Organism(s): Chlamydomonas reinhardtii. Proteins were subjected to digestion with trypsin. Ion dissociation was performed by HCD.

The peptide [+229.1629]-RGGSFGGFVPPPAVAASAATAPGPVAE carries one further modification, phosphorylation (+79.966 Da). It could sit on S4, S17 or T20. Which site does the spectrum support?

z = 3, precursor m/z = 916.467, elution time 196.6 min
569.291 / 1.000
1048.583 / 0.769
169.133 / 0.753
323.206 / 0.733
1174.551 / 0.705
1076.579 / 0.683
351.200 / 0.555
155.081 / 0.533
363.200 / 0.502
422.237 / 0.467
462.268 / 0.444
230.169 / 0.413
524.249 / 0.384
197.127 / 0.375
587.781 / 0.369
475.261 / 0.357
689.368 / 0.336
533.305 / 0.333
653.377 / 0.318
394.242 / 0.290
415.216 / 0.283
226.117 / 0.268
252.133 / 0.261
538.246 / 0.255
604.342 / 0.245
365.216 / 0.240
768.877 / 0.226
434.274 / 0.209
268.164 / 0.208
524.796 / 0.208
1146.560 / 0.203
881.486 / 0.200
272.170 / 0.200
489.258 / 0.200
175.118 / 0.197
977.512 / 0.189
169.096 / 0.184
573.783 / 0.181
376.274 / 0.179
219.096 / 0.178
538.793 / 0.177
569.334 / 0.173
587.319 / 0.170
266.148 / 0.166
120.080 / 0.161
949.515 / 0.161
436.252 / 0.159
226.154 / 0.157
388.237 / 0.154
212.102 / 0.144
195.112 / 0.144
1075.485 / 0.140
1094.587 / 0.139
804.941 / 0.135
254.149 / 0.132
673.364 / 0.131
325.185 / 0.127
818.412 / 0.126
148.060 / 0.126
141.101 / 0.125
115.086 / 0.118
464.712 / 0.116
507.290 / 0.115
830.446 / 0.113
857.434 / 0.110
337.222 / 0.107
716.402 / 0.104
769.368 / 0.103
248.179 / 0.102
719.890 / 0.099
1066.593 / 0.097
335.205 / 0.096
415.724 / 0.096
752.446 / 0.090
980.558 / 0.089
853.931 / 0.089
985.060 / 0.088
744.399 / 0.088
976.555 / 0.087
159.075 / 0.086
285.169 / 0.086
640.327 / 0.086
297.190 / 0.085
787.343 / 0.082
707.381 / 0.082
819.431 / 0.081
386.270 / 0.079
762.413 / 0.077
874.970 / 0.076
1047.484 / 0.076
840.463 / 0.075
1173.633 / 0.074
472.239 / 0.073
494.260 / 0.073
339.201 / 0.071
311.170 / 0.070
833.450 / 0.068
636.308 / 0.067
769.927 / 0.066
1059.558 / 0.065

So it is S4: [+229.1629]-RGGS[+79.9663]FGGFVPPPAVAASAATAPGPVAE. Looking at b8²⁺ at 538.246, b9²⁺ at 587.781 and b9 at 1174.551, the match is with S4, not with S17. b8²⁺ at 538.246, b9²⁺ at 587.781 and b9 at 1174.551 can be matched with the modification on S4, but not with it on T20.

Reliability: firm, 99%
Assignments: 148.060 y1, 219.096 y2, 415.216 y4, 472.239 y5, 569.291 y6, 640.327 y7, 386.270 b1, 464.712 b7²⁺, 1075.485 b8, 538.246 b8²⁺, 1174.551 b9, 587.781 b9²⁺, 636.308 b10²⁺, 768.877 b13²⁺, 818.412 b14²⁺, 853.931 b15²⁺, 569.334 b4-H3PO4, 285.169 b4-H3PO4²⁺, 716.402 b5-H3PO4, 830.446 b7-H3PO4, 415.724 b7-H3PO4²⁺, 977.512 b8-H3PO4, 489.258 b8-H3PO4²⁺, 1076.579 b9-H3PO4, 538.793 b9-H3PO4²⁺, 1173.633 b10-H3PO4, 587.319 b10-H3PO4²⁺, 719.890 b13-H3PO4²⁺, 804.941 b15-H3PO4²⁺, 840.463 b16-H3PO4²⁺, 1146.560 a9, 226.117 APG internal, 252.133 PGP internal, 254.149 GPV internal, 266.148 PPA internal, 268.164 PAV internal, 325.185 GPVA internal, 339.201 PAVA internal, 351.200 PGPV internal, 363.200 PPPA internal, 365.216 PPAV internal, 422.237 PGPVA internal, 436.252 PPAVA internal, 462.268 PPPAV internal, 507.290 PPAVAA internal, 533.305 PPPAVA internal, 120.080 F immonium, 230.169 intact tag